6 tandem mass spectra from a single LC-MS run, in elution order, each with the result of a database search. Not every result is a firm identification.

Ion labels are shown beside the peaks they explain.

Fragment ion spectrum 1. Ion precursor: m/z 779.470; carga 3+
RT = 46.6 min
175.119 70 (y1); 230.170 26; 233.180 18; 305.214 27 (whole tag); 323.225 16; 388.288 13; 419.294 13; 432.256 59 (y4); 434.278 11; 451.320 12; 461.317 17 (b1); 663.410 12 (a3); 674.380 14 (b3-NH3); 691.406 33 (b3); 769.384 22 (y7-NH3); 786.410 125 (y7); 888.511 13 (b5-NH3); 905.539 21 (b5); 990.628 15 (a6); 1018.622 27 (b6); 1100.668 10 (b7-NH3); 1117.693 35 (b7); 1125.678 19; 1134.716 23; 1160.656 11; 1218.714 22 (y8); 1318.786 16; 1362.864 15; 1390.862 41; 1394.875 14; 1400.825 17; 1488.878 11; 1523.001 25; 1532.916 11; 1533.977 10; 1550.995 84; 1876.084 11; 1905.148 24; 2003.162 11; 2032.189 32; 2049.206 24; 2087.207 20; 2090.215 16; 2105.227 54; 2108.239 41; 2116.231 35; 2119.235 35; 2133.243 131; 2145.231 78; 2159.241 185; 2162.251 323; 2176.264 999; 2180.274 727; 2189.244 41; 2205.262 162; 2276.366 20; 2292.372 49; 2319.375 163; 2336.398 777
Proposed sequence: [TMTpro]-RTEITIVK[TMTpro]PQESGLR via the M+1 peak
Estimated probability: 90%
Theoretical neutral mass: 2334.3880 Da; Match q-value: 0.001; Order not fixed by the main ion series: T2-E3, I4-T5, P9-E11, S12-L14

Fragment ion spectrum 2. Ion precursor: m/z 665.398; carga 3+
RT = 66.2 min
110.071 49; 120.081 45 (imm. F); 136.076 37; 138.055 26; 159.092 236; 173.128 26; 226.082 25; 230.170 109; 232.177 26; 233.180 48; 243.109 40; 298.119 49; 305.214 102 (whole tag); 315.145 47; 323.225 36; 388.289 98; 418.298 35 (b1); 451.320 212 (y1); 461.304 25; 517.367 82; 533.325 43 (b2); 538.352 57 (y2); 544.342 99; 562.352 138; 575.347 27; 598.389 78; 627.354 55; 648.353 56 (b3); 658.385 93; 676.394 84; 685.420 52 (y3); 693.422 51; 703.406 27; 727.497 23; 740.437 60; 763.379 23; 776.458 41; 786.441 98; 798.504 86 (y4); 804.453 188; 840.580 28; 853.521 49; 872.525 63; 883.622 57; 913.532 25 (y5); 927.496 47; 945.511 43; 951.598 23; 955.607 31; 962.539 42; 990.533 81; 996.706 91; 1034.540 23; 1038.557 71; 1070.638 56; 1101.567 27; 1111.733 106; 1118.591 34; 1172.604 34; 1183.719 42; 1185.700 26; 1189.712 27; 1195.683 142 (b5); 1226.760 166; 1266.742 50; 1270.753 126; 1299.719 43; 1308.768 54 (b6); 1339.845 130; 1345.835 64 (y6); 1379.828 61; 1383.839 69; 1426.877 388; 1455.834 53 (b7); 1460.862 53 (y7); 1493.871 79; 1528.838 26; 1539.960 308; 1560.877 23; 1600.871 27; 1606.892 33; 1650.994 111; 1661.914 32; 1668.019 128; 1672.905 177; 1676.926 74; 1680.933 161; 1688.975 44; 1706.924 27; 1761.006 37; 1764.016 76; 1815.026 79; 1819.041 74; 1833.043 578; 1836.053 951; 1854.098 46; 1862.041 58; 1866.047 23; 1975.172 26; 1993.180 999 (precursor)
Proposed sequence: [TMTpro]-LDDK[TMTpro]DLFSK[TMTpro] via the M+1 peak
Estimated probability: 90%
Theoretical neutral mass: 1992.1713 Da; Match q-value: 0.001; Taxon: Rattus norvegicus; Order not fixed by the main ion series: none

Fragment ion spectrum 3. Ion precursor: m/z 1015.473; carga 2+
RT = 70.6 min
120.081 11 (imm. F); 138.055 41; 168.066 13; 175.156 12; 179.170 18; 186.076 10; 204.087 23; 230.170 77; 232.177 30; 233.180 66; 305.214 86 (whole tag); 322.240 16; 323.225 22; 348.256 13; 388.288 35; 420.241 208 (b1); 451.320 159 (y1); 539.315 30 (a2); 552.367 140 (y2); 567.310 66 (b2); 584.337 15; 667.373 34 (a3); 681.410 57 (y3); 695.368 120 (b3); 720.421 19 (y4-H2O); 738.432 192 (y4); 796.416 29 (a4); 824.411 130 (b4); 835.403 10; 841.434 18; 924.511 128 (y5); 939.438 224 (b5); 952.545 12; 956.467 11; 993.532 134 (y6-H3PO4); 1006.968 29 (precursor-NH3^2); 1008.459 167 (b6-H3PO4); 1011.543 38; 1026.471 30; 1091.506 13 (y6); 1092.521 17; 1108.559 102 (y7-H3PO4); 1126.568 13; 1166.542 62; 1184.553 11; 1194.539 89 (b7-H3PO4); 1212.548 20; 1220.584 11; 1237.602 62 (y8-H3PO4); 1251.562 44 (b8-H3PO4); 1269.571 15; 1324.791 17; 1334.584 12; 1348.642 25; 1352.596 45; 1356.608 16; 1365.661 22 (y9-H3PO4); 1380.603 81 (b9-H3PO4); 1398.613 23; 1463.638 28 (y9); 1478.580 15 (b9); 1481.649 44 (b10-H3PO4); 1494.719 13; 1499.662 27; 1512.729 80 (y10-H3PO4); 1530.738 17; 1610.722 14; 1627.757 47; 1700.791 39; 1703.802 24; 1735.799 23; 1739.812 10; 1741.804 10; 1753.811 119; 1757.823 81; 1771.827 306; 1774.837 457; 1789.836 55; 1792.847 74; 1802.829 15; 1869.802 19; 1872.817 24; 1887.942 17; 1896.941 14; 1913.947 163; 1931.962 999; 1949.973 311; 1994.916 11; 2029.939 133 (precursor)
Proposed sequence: [TMTpro]-DFQEDS[Phospho]WGETK[TMTpro]
Estimated probability: 99%
Theoretical neutral mass: 2028.9327 Da; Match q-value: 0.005; Order not fixed by the main ion series: none

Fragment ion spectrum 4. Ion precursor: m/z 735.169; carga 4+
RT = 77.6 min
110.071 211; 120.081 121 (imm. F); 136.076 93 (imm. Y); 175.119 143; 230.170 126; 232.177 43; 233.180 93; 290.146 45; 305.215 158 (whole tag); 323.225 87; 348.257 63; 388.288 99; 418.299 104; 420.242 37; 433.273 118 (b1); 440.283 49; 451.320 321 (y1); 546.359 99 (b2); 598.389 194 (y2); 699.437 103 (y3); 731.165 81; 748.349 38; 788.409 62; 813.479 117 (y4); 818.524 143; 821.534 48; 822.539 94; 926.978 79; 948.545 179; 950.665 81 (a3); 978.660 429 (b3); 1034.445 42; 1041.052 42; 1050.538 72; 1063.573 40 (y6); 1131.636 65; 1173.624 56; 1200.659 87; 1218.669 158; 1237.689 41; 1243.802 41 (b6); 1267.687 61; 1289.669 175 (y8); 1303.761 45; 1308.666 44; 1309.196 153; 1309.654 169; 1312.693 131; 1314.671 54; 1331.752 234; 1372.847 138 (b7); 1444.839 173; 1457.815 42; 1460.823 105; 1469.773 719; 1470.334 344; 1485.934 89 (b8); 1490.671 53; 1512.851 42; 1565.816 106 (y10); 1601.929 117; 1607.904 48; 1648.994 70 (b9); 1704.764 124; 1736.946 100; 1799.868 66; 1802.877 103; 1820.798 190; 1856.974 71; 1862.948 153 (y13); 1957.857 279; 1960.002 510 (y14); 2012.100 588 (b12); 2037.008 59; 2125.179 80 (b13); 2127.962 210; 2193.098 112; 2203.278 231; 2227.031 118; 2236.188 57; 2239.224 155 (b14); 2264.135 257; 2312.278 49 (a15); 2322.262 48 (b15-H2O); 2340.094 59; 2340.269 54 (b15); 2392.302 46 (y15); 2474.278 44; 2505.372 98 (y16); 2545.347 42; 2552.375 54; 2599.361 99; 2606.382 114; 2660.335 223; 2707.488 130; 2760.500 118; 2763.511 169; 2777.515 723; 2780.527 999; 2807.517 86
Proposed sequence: [TMTpro]-QLK[TMTpro]PPAELYPEDINTFK[TMTpro] and a sodium ion in place of a proton (+21.982 Da), position not fixed by the fragments
Estimated probability: 90%
Taxon: Rattus norvegicus

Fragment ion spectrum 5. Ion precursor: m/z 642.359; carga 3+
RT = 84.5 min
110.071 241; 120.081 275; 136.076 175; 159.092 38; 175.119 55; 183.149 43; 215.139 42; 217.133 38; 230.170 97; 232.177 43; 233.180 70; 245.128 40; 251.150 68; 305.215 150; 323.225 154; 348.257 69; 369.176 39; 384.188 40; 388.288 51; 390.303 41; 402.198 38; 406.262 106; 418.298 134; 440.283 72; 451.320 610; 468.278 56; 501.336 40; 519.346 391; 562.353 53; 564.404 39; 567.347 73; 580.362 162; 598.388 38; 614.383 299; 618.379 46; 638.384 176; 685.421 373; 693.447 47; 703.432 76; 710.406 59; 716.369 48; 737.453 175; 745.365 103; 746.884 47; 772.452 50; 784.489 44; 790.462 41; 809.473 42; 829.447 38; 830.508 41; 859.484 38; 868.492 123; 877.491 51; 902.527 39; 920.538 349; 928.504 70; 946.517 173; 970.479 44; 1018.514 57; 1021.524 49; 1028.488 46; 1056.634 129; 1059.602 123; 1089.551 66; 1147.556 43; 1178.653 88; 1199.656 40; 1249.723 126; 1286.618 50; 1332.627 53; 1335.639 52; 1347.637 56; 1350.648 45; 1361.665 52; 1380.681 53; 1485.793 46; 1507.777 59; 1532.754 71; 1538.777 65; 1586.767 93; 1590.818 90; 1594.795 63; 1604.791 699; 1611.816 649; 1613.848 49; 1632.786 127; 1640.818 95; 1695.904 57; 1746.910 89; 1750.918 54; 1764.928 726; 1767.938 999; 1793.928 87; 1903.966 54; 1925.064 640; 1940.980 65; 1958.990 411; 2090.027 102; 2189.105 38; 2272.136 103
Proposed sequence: no peptide assigned

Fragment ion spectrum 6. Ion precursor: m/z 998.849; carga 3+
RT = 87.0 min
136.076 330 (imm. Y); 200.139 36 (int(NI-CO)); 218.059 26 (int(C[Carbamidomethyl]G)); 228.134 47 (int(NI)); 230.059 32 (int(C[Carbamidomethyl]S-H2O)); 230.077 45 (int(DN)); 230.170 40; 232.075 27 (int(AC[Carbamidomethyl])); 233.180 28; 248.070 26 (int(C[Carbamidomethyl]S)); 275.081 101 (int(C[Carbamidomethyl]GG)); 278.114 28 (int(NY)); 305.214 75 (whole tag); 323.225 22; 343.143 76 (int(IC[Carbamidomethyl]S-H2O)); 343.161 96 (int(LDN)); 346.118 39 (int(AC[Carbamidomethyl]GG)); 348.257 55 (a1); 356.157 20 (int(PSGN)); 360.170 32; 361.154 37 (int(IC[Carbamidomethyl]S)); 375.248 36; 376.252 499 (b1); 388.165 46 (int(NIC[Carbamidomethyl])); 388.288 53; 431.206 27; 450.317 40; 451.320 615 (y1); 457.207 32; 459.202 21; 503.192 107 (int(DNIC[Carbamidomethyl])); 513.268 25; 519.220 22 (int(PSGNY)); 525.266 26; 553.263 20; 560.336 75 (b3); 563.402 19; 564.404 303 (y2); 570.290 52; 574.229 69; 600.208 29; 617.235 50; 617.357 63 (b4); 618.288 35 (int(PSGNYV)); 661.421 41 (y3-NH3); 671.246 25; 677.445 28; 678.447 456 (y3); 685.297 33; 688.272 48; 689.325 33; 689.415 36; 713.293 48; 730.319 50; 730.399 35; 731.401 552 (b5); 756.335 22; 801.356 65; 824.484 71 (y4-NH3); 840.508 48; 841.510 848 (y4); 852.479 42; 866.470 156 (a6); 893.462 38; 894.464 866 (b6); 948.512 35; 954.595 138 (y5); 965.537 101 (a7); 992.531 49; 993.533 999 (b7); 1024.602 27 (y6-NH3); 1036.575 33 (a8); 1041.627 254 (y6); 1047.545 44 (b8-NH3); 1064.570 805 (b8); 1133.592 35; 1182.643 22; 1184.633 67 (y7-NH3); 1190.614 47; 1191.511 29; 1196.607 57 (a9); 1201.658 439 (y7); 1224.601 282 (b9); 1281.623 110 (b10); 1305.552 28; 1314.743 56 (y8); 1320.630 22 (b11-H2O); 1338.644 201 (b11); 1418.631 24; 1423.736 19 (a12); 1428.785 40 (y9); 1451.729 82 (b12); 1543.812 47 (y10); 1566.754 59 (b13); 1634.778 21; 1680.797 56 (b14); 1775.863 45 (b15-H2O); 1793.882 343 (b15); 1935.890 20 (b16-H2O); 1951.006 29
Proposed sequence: [TMTpro]-APSGNYVAC[Carbamidomethyl]GGLDNIC[Carbamidomethyl]SIYNLK[TMTpro]
Estimated probability: 99%
Theoretical neutral mass: 2993.5236 Da; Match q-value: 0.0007; Peptide ends: one end was not made by the enzyme; Order not fixed by the main ion series: P2-S3

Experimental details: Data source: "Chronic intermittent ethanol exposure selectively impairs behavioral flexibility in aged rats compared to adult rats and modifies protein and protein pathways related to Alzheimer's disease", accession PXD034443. The sample was sourced from Rattus norvegicus. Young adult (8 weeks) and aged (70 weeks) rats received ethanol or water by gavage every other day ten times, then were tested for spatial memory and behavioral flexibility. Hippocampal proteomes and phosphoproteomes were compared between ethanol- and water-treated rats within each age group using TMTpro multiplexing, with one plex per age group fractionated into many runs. The enzyme used for digestion was trypsin. Instrument used: Q Exactive HF.